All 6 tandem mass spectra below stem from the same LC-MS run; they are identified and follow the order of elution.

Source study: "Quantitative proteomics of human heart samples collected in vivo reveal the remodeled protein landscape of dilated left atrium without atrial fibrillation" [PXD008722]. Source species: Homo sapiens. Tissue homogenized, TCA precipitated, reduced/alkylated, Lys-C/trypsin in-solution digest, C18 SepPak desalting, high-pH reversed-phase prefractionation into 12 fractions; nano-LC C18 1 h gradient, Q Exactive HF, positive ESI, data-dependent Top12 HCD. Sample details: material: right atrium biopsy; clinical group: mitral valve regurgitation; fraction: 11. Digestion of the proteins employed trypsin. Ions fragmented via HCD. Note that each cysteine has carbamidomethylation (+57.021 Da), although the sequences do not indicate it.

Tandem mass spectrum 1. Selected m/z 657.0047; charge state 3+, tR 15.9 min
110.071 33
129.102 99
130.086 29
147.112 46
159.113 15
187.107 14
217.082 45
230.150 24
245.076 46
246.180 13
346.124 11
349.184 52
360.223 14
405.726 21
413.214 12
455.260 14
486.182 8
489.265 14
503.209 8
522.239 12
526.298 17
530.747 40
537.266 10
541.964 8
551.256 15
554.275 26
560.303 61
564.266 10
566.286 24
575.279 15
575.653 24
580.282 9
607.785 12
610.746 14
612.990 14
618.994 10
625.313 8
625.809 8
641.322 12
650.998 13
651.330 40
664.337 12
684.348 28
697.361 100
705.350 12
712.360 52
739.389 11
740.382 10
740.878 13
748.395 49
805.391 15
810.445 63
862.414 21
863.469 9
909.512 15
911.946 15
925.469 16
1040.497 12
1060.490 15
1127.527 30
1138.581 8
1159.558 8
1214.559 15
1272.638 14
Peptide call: DETKKTQNDVLHAENVK
Match confidence: 99%
Calculated monoisotopic mass: 1967.9912 Da
Cleavages seen: 13 of 16
From protein: Radixin (RDX, P35241)
Residues the ladder does not order: D1-E2, T6-Q7, N8-D9
Peak annotations: 697.361 (y6) | 129.102 (y1-H2O) | 810.445 (y7) | 560.303 (y5) | 349.184 (y6 2+) | 748.395 (y13 2+) | 147.112 (y1) | 245.076 (b2) | 217.082 (a2) | 651.330 (precursor-NH3 3+) | 530.747 (b9 2+) | 110.071 (imm. H) | 130.086 (y1-NH3) | 684.348 (y12 2+) | 230.150 (internal TK) | 862.414 (b15 2+) | 405.726 (y7 2+) | 1060.490 (b9) | 911.946 (b16 2+) | 909.512 (y8) | 805.391 (b14 2+) | 489.265 (y4) | 1272.638 (b11) | 455.260 (y8 2+) | 360.223 (y3) | 740.878 (b13 2+) | 650.998 (precursor-H2O 3+) | 246.180 (y2) | 522.239 (b9-NH3 2+) | 705.350 (b12 2+) | 346.124 (b3) | 739.389 (y13-H2O 2+) | 580.282 (b10 2+) | 1159.558 (b10) | 625.809 (y11-NH3 2+ isotope) | 625.313 (y11-NH3 2+) | 541.964 (y14 3+) | 1138.581 (y10)

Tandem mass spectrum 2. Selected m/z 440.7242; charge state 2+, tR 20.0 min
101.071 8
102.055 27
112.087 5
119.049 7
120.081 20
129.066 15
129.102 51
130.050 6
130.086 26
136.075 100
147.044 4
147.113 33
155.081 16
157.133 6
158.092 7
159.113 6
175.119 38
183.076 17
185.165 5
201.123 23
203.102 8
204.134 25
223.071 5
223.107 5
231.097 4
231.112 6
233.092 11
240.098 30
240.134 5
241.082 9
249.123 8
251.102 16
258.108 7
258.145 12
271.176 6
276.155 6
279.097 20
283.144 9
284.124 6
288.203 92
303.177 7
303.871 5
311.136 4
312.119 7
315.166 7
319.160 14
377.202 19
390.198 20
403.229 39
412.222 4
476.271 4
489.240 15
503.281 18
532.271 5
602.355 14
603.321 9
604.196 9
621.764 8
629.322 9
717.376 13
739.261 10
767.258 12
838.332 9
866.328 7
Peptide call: YDVIADGK
Match confidence: 99%
Calculated monoisotopic mass: 879.4338 Da
Cleavages seen: 7 of 7
From protein: Titin (TTN, Q8WZ42)
Residues the ladder does not order: none
Peak annotations: 136.075 (imm. Y) | 129.102 (y1-H2O) | 147.113 (y1) | 130.086 (y1-NH3) | 204.134 (y2) | 390.198 (y4) | 279.097 (b2) | 503.281 (y5) | 251.102 (a2) | 319.160 (y3) | 602.355 (y6) | 717.376 (y7)

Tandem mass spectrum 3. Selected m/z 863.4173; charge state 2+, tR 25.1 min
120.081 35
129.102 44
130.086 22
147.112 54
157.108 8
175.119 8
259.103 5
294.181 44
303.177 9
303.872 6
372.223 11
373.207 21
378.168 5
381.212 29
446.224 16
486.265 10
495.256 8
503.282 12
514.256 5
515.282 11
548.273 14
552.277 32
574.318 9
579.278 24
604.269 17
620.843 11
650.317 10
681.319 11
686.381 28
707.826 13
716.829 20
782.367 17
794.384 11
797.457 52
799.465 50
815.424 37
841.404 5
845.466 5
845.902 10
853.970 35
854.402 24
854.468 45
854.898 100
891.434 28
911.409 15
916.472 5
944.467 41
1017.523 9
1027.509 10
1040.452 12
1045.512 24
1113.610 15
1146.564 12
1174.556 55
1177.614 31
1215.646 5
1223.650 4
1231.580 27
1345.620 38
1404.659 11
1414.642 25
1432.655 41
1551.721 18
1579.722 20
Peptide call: RLSETVEETEGNSFK
Match confidence: 99%
Calculated monoisotopic mass: 1724.8217 Da
Cleavages seen: 10 of 14
From protein: Titin (TTN, Q8WZ42)
Residues the ladder does not order: R1-E4, T5-V6
Peak annotations: 854.898 (precursor-NH3 2+) | 1174.556 (b10) | 147.112 (y1) | 129.102 (y1-H2O) | 294.181 (y2) | 944.467 (b8) | 1432.655 (b13) | 1345.620 (b12) | 815.424 (b7) | 120.081 (imm. F) | 552.277 (y5) | 381.212 (y3) | 686.381 (b6) | 1231.580 (b11) | 1414.642 (b13-H2O) | 1045.512 (b9) | 130.086 (y1-NH3) | 1579.722 (b14) | 716.829 (b13 2+) | 1551.721 (y14-H2O) | 782.367 (y7) | 911.409 (y8) | 707.826 (b13-H2O 2+) | 1040.452 (y9) | 1146.564 (a10) | 681.319 (y6) | 1404.659 (a13) | 486.265 (b4) | 1027.509 (b9-H2O) | 1017.523 (a9) | 495.256 (y4) | 514.256 (b9-H2O 2+) | 259.103 (internal GNS) | 916.472 (a8)

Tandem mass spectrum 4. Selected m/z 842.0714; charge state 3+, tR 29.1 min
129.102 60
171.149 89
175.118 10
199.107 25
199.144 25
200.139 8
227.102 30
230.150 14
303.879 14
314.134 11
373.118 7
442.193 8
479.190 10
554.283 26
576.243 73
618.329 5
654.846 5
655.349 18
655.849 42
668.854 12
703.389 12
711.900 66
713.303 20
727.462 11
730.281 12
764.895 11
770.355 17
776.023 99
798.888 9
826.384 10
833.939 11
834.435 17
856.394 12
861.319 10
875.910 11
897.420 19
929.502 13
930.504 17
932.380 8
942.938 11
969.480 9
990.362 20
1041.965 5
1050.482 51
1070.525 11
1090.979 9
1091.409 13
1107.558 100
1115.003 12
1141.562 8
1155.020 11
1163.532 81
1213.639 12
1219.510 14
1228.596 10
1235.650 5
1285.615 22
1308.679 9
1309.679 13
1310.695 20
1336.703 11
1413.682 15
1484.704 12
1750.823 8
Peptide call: VVPESQCQMETKPLAIHPCGDK
Match confidence: 99%
Calculated monoisotopic mass: 2523.1920 Da
Cleavages seen: 13 of 21
From protein: ADAMTS-like protein 2 (ADAMTSL2, Q86TH1)
Residues the ladder does not order: S5-Q6, C7-Q8, M9-E10, P13-L14, C19-K22
Peak annotations: 1107.558 (y10) | 776.023 (y20 3+) | 171.149 (a2) | 1163.532 (y20 2+) | 576.243 (y5) | 129.102 (y1-H2O) | 1050.482 (y18 2+) | 227.102 (internal PE) | 554.283 (y10 2+) | 199.144 (b2) | 199.107 (internal PE-CO) | 713.303 (y6) | 897.420 (y8) | 230.150 (internal TK) | 1115.003 (y19 2+) | 730.281 (internal PESQCQ) | 668.854 (y12 2+) | 1155.020 (y20-NH3 2+) | 314.134 (internal PES) | 942.938 (y16 2+) | 1336.703 (y12) | 479.190 (y4) | 826.384 (y7) | 798.888 (y14 2+) | 442.193 (internal PESQ) | 1235.650 (y11) | 1041.965 (y18-NH3 2+) | 618.329 (y11 2+)

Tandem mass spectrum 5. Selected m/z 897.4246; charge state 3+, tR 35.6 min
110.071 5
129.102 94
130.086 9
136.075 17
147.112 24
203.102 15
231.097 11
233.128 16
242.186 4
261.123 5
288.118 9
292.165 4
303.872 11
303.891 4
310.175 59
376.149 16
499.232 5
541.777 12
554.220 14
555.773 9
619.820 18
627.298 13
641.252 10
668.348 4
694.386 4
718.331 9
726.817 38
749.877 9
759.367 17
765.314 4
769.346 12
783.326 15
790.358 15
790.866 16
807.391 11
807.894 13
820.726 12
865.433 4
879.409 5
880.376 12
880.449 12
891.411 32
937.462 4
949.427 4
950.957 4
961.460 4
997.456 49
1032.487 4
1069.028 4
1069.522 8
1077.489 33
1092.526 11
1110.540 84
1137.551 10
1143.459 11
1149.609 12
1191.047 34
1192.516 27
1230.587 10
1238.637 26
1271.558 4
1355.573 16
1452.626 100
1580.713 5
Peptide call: TEGEHSKEVIKPYDWTYTTDYK
Match confidence: 99%
Calculated monoisotopic mass: 2689.2548 Da
Cleavages seen: 17 of 21
From protein: TIP41-like protein (TIPRL, O75663)
Residues the ladder does not order: T1-E2, E8-V9, T18-D20
Peak annotations: 1452.626 (y11) | 129.102 (y1-H2O) | 1110.540 (b10) | 310.175 (y2) | 997.456 (b9) | 726.817 (y11 2+) | 1191.047 (b20 2+) | 1077.489 (y8) | 891.411 (y7) | 1192.516 (y9) | 1238.637 (b11) | 147.112 (y1) | 619.820 (b11 2+) | 136.075 (imm. Y) | 790.866 (y12 2+) | 1355.573 (y10) | 233.128 (internal PY-CO) | 376.149 (internal PYD) | 790.358 (y6) | 203.102 (a2) | 554.220 (b5) | 807.894 (b14 2+ isotope) | 627.298 (y5) | 769.346 (b7) | 880.376 (b8-H2O) | 820.726 (y20 3+) | 1092.526 (b10-H2O) | 807.391 (b14 2+) | 231.097 (b2) | 1137.551 (y18 2+) | 641.252 (b6) | 1230.587 (y20 2+) | 130.086 (y1-NH3) | 749.877 (b13 2+) | 288.118 (b3) | 555.773 (b10 2+) | 1069.522 (y17 2+ isotope) | 499.232 (b9 2+) | 261.123 (internal PY) | 110.071 (imm. H) | 1580.713 (y12) | 242.186 (internal IK) | 961.460 (y15 2+) | 1069.028 (y17 2+) | 292.165 (y2-H2O) | 668.348 (b12 2+) | 1032.487 (b17 2+) | 950.957 (b16 2+)

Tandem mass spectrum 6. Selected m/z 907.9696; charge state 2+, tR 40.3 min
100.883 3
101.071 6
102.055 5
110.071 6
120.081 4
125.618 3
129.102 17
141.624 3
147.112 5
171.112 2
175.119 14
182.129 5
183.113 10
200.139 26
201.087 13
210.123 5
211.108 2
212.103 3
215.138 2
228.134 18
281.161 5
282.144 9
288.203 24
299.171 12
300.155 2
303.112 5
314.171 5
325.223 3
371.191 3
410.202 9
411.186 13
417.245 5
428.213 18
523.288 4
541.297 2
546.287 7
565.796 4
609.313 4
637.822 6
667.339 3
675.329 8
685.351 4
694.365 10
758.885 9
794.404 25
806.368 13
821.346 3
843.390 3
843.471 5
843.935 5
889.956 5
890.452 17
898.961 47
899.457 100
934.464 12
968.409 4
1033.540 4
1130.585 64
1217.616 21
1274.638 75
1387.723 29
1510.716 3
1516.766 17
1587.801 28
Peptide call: QVAELGSPVKMEEEIR
Match confidence: 99%
Calculated monoisotopic mass: 1813.9244 Da
Cleavages seen: 15 of 15
From protein: Spondin-1 (SPON1, Q9HCB6)
Residues the ladder does not order: none
Peak annotations: 899.457 (precursor-NH3 2+) | 1274.638 (y11) | 1130.585 (y9) | 898.961 (precursor-H2O 2+) | 1387.723 (y12) | 1587.801 (y14) | 200.139 (a2) | 794.404 (y14 2+) | 288.203 (y2) | 1217.616 (y10) | 228.134 (b2) | 428.213 (b4) | 1516.766 (y13) | 175.119 (y1) | 201.087 (internal AE) | 806.368 (y6) | 411.186 (b4-NH3) | 934.464 (y7) | 299.171 (b3) | 694.365 (y12 2+) | 282.144 (b3-NH3) | 410.202 (b4-H2O) | 758.885 (y13 2+) | 675.329 (y5) | 546.287 (y4) | 637.822 (y11 2+) | 101.071 (a1) | 281.161 (b3-H2O) | 210.123 (b2-H2O) | 314.171 (internal AEL) | 417.245 (y3) | 843.935 (y15 2+) | 102.055 (imm. E) | 609.313 (y10 2+) | 685.351 (b7) | 565.796 (y9 2+) | 1033.540 (y8) | 523.288 (b5-H2O) | 1510.716 (b14-NH3) | 667.339 (b7-H2O) | 325.223 (internal PVK) | 371.191 (internal AELG) | 541.297 (b5) | 300.155 (internal VAE) | 171.112 (internal VA) | 211.108 (b2-NH3)